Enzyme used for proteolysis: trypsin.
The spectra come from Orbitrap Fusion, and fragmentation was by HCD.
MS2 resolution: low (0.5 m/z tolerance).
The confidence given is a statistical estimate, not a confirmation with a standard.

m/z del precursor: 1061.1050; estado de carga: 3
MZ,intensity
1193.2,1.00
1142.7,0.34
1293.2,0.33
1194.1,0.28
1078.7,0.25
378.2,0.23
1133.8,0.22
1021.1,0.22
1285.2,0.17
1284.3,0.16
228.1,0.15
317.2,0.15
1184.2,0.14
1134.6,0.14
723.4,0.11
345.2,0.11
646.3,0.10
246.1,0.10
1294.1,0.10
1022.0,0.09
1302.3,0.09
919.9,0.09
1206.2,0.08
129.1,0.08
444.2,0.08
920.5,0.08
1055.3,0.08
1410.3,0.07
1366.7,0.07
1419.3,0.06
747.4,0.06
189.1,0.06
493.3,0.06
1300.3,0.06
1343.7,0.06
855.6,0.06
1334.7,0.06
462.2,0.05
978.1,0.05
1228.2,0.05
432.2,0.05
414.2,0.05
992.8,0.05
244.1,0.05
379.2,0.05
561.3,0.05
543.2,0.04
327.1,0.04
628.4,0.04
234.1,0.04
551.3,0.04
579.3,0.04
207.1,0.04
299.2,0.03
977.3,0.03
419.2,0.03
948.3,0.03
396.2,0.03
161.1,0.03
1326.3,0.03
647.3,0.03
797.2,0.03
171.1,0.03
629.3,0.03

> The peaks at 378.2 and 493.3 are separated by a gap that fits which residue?
The step is 115.1; aspartate (D) has residue mass 115.0 and matches it.

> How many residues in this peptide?
Residues: 28.

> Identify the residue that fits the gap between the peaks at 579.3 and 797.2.
A residue mass of 218.1, that of tryptophan (W) with dioxidation, matches the observed gap of 217.9.

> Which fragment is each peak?
234.1 -> y2; 378.2 -> y4; 493.3 -> y5; 723.4 -> y7; 855.6 -> y15^2; 919.9 -> y16^2; 977.3 -> y17^2; 1021.1 -> y18^2; 1078.7 -> y19^2; 1142.7 -> y20^2; 1193.2 -> y21^2; 1302.3 -> y22^2; 1419.3 -> y24^2; 189.1 -> b2; 246.1 -> b3; 345.2 -> b4; 432.2 -> b5; 579.3 -> b6; 797.2 -> b7; 1343.7 -> b12; 129.1 -> y1-18; 1184.2 -> y21-18^2; 1293.2 -> y22-18^2; 1366.7 -> y23-18^2; 171.1 -> b2-18; 228.1 -> b3-18; 327.1 -> b4-18; 414.2 -> b5-18; 561.3 -> b6-18; 317.2 -> a4; 551.3 -> a6; 1133.8 -> y20-18^2 or y20-17^2; 1055.3 -> prec-18^3; 379.2 -> y4 13C

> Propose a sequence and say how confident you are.
#1 STGVSFW[+31.9898]TQDSDENEQERQSDTEDGSSK: 90%